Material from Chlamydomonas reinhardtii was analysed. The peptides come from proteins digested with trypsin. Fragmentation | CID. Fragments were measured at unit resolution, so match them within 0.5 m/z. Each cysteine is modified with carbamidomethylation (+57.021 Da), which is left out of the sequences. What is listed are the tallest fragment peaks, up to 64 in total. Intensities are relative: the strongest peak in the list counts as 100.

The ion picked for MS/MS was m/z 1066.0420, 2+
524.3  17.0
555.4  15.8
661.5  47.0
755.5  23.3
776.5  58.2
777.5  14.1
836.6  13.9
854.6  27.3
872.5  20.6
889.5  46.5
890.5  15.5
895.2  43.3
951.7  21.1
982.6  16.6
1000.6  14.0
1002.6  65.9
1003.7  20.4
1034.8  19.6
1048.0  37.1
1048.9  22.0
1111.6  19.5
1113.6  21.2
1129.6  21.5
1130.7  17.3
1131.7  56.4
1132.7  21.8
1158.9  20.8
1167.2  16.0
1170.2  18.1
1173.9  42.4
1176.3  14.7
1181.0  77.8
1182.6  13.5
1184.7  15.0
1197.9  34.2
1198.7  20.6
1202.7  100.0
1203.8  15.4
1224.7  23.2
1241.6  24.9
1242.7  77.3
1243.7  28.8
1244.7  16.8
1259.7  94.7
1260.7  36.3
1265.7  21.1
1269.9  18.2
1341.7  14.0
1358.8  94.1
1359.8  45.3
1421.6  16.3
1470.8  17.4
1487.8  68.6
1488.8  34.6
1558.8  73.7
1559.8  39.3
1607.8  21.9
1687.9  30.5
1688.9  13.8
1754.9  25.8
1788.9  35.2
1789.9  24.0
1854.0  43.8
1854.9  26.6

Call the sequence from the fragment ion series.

The precursor is at m/z 1066.0420, its charge is 2+, and its neutral mass is 2130.069 Da.

y series, C-terminal residue first, counted from water plus a proton (19.018):
y ion 524.3: +505.3 = unidentified residues
y ion 661.5: +137.2 = H
y ion 776.5: +115.0 = D
y ion 889.5: +113.0 = L/I
y ion 1002.6: +113.1 = L/I
y ion 1131.7: +129.1 = E
y ion 1259.7: +128.0 = K/Q
y ion 1358.8: +99.1 = V
y ion 1487.8: +129.0 = E
y ion 1558.8: +71.0 = A
y ion 1687.9: +129.1 = E
y ion 1788.9: +101.0 = T
From the last y ion up to MH+: 342.2 = a gap, perhaps R + W

b ladder (N-terminus first), start = proton (1.007):
b ion 872.5: +871.5 = unidentified residues
b ion 1000.6: +128.1 = K/Q
b ion 1129.6: +129.0 = E
b ion 1242.7: +113.1 = L/I
b ion 1470.8: +228.1 = a gap, perhaps D + L/I, or E + V, or M + P, or N + N
b ion 1607.8: +137.0 = H
b ion 1754.9: +147.1 = F
b ion 1854.0: +99.1 = V
Final b -> MH+ less water: 259.1 = a gap, perhaps C(+57.02) + V, or K/Q + M

Result: <342.2>TEAEV(K/Q)ELLDHFV<259.1>, incomplete where a mass is shown. Leu and Ile weigh the same, so both are written L.

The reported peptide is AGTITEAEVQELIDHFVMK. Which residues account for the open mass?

AGTI accounts for the 342.2 gap (calc. 342.190).
MK accounts for the 259.1 gap (calc. 259.135).
Total: 2130.067 Da calculated, 2130.069 Da from the precursor.

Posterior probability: 99%
Fragment assignments: 524.3 y4, 661.5 y5, 776.5 y6, 889.5 y7, 1002.6 y8, 1131.7 y9, 1259.7 y10, 1358.8 y11, 1487.8 y12, 1558.8 y13, 1687.9 y14, 1788.9 y15, 895.2 y15++, 951.7 y16++, 872.5 b9, 1000.6 b10, 1129.6 b11, 1242.7 b12, 1470.8 b14, 1607.8 b15, 1754.9 b16, 1854.0 b17, 1113.6 y9-H2O, 1241.6 y10-H2O, 1341.7 y11-NH3, 555.4 b6-H2O, 755.5 b8-H2O, 854.6 b9-H2O, 1111.6 b11-H2O, 1224.7 b12-H2O, 777.5 y6 isotope, 890.5 y7 isotope, 1003.7 y8 isotope, 1130.7 b11 isotope, 1132.7 y9 isotope, 1243.7 b12 isotope, 1260.7 y10 isotope, 1359.8 y11 isotope, 1488.8 y12 isotope, 1559.8 y13 isotope, 1688.9 y14 isotope, 1789.9 y15 isotope, 1854.9 b17 isotope